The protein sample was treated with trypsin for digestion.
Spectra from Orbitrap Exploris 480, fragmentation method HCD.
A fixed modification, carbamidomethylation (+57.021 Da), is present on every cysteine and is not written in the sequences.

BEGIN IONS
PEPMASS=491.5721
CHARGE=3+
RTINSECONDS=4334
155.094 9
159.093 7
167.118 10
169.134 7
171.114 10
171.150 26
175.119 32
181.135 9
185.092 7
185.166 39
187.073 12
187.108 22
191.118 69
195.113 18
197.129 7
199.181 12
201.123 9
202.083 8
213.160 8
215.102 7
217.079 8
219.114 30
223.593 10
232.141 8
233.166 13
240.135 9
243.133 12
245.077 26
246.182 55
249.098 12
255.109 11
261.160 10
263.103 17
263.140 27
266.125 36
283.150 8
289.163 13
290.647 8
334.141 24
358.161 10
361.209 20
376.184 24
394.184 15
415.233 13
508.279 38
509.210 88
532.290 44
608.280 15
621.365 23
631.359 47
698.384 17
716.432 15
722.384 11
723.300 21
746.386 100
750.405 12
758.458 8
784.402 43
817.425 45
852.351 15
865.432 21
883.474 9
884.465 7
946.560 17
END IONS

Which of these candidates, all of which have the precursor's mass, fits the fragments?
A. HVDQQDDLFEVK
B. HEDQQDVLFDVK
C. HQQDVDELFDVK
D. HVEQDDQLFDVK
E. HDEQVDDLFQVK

Which one? C, HQQDVDELFDVK. Ion matches (b and y): 5 for A, 5 for B, 13 for C, 5 for D and 2 for E.

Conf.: 0.99
Matched peaks:
b4 509.210
y2 246.182
y4 508.279
b2 266.125
y5 621.365
b6 723.300
y7 865.432
y3 361.209
b5 608.280
b7 852.351
b3 394.184
y6 750.405
b2-NH3 249.098
b4++ 255.109
internal-DEL 358.161